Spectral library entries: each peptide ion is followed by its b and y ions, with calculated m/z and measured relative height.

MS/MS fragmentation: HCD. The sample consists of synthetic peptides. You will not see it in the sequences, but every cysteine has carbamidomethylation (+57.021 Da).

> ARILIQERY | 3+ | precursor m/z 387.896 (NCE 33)
182.08	11	y1
228.15	30	b2
338.18	13	y2
341.23	40	b3
454.31	100	b4
467.22	30	y3
567.40	14	b5
595.28	64	y4
708.37	6	y5

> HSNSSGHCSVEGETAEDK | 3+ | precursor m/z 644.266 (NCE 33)
147.11	36	y1
225.10	60	b2
262.14	91	y2
339.14	6	b3
354.15	74	b7^2+
391.18	25	y3
426.17	6	b4
434.16	81	b8^2+
462.22	32	y4
477.68	74	b9^2+
513.21	38	b5
527.21	21	b10^2+
563.27	47	y5
570.23	68	b6
591.73	42	b11^2+
612.76	8	y11^2+
620.24	23	b12^2+
681.29	17	y12^2+
684.77	34	b13^2+
692.31	11	y6
707.29	47	b7
709.80	6	y13^2+
735.29	26	b14^2+
749.33	81	y7
753.31	11	y14^2+
770.81	9	b15^2+
796.83	11	y15^2+
835.33	9	b16^2+
853.85	30	y16^2+
867.32	6	b8
878.37	100	y8
892.84	2	b17^2+
897.37	75	y17^2+
954.35	2	b9
977.44	51	y9
1053.42	6	b10
1064.47	79	y10
1182.46	2	b11
1224.50	42	y11

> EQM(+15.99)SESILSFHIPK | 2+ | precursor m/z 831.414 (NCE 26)
147.11	18	y1
244.17	100	y2
258.11	15	b2
357.25	19	y3
405.14	6	b3
494.31	6	y4
521.31	16	y9^2+
641.38	8	y5
702.86	32	y12^2+
728.41	45	y6
758.36	8	b13^2+
766.89	7	y13^2+
841.49	37	y7
954.58	8	y8
1041.61	45	y9
1170.65	19	y10
1257.68	26	y11
1305.58	8	b11
1404.72	16	y12
1418.66	22	b12

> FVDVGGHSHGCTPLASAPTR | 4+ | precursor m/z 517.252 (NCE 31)
175.12	11	y1
187.11	26	y3^2+
222.63	4	y4^2+
247.14	22	b2
266.15	1	y5^2+
276.17	7	y2
358.21	2	y7^2+
362.17	18	b3
373.22	100	y3
406.73	12	y8^2+
418.85	10	b12^3+
444.26	26	y4
451.20	1	b13^3+
531.29	90	y5
577.25	15	b11^2+
602.33	99	y6
607.29	1	y18^3+
627.77	55	b12^2+
634.31	1	y12^2+
676.30	8	b13^2+
715.41	12	y7
732.84	30	b14^2+
746.36	2	y14^2+
768.36	9	b15^2+
803.38	16	y16^2+
811.87	4	b16^2+
812.46	10	y8
936.43	2	b9
993.45	1	b10
1254.53	5	b12

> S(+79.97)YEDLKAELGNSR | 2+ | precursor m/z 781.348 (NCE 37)
175.12	6	y1
262.15	3	y2
331.07	2	b2
376.19	2	y3
433.22	18	y4
437.74	11	y8^2+
460.11	1	b3
494.28	6	y9^2+
546.30	30	y5
551.80	5	y10^2+
575.14	1	b4
616.32	3	y11^2+
675.34	30	y6
697.85	3	y12^2+
746.38	100	y7
874.47	50	y8
987.56	20	y9
1102.59	25	y10
1231.63	5	y11

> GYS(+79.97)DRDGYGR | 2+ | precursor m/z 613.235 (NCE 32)
175.12	33	y1
232.14	13	y2
362.18	95	y6^2+
419.69	73	y7^2+
452.23	100	y4
567.25	28	y5